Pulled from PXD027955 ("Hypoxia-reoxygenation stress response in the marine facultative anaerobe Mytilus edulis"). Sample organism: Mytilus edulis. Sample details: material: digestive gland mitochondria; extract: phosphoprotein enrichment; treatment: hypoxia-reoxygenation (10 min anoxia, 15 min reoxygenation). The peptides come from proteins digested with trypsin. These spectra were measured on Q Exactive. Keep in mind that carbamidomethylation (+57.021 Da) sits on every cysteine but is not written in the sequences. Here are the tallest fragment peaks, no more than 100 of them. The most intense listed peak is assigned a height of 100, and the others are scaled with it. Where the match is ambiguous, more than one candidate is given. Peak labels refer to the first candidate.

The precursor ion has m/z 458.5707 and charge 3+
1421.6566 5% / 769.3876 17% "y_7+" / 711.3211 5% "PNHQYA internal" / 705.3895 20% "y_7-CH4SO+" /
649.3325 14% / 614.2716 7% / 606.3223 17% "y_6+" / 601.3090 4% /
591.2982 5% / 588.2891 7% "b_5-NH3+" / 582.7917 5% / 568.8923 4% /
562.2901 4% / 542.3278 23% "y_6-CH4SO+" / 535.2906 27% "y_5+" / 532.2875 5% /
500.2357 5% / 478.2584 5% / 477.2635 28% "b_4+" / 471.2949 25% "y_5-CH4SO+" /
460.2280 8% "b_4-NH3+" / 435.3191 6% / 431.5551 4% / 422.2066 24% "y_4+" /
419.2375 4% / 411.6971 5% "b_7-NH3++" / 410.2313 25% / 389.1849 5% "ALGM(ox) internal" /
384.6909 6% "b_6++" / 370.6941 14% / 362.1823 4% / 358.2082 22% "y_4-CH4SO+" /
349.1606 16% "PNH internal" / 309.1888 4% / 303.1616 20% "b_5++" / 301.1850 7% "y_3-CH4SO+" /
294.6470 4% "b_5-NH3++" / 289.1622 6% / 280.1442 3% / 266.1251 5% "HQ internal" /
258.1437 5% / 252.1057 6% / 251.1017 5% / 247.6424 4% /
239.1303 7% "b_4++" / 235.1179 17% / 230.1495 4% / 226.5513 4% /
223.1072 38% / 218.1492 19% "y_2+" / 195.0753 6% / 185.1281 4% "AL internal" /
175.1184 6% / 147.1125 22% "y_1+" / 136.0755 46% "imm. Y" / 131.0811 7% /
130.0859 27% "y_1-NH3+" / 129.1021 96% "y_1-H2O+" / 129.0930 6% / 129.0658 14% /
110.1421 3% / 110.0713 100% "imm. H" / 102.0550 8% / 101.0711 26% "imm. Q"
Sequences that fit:
1. KPNHQYALGM(ox)AK (0.99)
Molecular formula: C60H96N18O17S
Precursor mass error: -1.4 ppm
Bonds covered: 7 of 11
Source protein: SH2 domain-containing protein (MEDL_4658, A0A8S3PZY1)
Taxon: Mytilus edulis
Measured neutral mass: 1372.690 Da
Stretches of unproven order: K1-H4, G9-M10